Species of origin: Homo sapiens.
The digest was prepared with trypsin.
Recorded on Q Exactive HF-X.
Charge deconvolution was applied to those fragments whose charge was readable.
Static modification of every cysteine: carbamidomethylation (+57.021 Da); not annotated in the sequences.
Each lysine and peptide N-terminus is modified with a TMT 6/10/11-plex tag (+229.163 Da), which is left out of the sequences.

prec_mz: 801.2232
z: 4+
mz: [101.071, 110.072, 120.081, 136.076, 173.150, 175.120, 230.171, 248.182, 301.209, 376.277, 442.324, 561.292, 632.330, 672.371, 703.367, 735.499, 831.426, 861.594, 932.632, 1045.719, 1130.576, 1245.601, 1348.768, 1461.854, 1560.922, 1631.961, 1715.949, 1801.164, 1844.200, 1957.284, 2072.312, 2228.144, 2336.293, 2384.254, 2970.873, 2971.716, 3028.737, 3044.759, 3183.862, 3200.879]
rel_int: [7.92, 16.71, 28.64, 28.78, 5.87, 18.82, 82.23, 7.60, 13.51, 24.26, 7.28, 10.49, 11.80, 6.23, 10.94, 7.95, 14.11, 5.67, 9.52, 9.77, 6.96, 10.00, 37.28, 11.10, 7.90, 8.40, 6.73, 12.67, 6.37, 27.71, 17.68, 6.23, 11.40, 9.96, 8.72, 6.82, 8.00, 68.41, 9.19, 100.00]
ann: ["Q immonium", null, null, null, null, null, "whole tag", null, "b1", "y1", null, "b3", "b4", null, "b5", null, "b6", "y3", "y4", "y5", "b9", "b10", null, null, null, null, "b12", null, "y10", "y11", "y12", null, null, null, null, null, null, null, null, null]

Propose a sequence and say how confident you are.
- AMEAAQLADDLKAQLELAQKK, probability 0.99

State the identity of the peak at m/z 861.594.
For m/z 861.594, the assignment is y3: the last 3 residues (QKK), charge 1+.

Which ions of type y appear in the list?
y1, y3, y4, y5, y10, y11 and y12.